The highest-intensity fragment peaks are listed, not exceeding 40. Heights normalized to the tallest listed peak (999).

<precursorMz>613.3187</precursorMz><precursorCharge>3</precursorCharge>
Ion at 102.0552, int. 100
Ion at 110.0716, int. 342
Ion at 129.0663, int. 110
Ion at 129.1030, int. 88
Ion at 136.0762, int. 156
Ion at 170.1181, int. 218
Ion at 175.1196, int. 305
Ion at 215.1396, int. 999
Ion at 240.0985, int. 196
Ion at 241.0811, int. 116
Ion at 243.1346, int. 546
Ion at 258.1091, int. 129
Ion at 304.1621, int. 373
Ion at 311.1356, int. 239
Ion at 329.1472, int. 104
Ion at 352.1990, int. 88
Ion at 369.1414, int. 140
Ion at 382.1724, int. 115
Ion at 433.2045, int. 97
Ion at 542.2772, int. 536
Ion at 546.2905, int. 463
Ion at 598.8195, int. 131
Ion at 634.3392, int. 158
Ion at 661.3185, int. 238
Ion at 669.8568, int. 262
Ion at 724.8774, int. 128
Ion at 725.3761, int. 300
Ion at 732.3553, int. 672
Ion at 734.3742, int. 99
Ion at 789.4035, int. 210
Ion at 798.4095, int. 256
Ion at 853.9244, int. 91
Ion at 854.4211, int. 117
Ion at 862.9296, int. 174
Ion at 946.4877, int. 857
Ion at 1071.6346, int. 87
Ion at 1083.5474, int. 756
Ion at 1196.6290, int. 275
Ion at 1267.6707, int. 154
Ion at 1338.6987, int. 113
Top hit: LEEQAALHK[hydroxyisobutyryl]ADIEER (90%)
Monoisotopic mass: 1836.9218 Da | Precursor mass error: +6.8 ppm | Matched intensity: 89% | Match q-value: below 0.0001 | Organism: Mus musculus | Observed mass: 1836.934 Da
Fragment matches:
- a2, 215.1396
- y7, 946.4877
- y8, 1083.5474
- y6, 732.3553
- b2, 243.1346
- y8(2+), 542.2772
- y4, 546.2905
- y2, 304.1621
- Imm-H, 110.0716
- y1, 175.1196
- y12-17(2+), 725.3761
- y9, 1196.6290
- y11(2+), 669.8568
- y13(2+), 798.4095
- EQA-18 internal, 311.1356
- y5, 661.3185
- y13-18(2+), 789.4035
- EQ-18 internal, 240.0985
- y14(2+), 862.9296
- y10(2+), 634.3392
- y10, 1267.6707
- y9(2+), 598.8195
- EQ internal, 258.1091
- y12-18(2+), 724.8774
- y14-17(2+), 854.4211
- y11, 1338.6987
- EQA internal, 329.1472
- Imm-E, 102.0552
- y3, 433.2045
- y14-18(2+), 853.9244
- HK[hydroxyisobutyryl] internal, 352.1990

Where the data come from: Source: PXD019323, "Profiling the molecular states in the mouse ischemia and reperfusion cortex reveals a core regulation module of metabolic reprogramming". Organism: Mus musculus. The protein sample was treated with trypsin for digestion. Instrument and fragmentation method: Q Exactive Plus, HCD.